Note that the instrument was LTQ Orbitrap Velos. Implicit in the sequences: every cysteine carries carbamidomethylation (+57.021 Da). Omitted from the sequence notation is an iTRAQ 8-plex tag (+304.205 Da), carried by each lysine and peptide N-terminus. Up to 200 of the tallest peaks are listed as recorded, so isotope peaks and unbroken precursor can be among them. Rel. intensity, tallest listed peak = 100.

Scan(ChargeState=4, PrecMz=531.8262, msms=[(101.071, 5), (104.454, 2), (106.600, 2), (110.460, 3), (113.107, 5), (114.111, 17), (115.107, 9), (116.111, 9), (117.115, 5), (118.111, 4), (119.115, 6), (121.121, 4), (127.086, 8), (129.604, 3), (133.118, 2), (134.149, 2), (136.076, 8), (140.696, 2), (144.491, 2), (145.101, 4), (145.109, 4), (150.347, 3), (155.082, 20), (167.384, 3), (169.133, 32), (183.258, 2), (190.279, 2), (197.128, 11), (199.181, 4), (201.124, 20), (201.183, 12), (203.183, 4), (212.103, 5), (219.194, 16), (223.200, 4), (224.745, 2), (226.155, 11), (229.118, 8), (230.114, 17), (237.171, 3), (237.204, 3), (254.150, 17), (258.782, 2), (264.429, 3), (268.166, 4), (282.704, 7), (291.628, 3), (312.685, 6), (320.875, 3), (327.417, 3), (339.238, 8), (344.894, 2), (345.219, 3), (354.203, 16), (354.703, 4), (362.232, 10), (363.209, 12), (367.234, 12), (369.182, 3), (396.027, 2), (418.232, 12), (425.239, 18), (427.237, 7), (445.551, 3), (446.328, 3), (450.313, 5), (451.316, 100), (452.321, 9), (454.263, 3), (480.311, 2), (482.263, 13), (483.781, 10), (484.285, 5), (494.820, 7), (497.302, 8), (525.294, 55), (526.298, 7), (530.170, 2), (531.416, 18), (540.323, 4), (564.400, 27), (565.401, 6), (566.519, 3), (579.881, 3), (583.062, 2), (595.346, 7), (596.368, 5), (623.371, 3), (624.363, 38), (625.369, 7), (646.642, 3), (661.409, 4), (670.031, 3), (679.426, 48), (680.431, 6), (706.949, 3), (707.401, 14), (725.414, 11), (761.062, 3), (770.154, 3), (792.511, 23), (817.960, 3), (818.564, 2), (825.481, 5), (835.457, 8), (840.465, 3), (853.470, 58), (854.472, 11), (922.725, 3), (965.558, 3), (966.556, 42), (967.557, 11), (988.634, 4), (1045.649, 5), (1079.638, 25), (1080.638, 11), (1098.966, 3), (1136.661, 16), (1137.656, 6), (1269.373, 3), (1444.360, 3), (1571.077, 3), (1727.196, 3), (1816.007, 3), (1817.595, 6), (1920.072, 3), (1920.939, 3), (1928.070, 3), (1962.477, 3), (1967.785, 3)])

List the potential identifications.
GYVTQIIGPVLDIK (confidence 0.99)

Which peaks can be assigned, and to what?
y1: 451.316
y2: 564.400
y2(2+): 282.704
y3: 679.426
y4: 792.511
y6: 988.634
y6(2+): 494.820
y7: 1045.649
y8(2+): 579.881
b1: 362.232
b2: 525.294
b3: 624.363
b4: 725.414
b5: 853.470
b6: 966.556
b7: 1079.638
b8: 1136.661
y3-H2O: 661.409
b4-H2O: 707.401
b5-H2O: 835.457
a2: 497.302
a3: 596.368
a5: 825.481
GP-CO internal: 127.086
GP internal: 155.082
PV-CO internal: 169.133
PV internal: 197.128
VT internal: 201.124
TQ-H2O internal: 212.103
LD internal: 229.118
TQ internal: 230.114
GPV internal: 254.150
IGP internal: 268.166
IGPV internal: 367.234
PVLD internal: 425.239
immonium Q: 101.071
immonium Y: 136.076
reporter ion: 113.107
reporter ion: 114.111
reporter ion: 115.107
reporter ion: 116.111
reporter ion: 117.115
reporter ion: 118.111
reporter ion: 119.115
reporter ion: 121.121
y1 M+1: 452.321
b2 M+1: 526.298
y2 M+1: 565.401
b3 M+1: 625.369
y3 M+1: 680.431
b5 M+1: 854.472
b6 M+1: 967.557
b7 M+1: 1080.638
b8 M+1: 1137.656

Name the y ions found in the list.
y1, y2, y3, y4, y6, y7 and y8.

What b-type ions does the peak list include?
b1, b2, b3, b4, b5, b6, b7 and b8.

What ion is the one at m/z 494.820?
The ion at m/z 494.820 is y6(2+), corresponding to the last 6 residues (PVLDIK), charge 2+.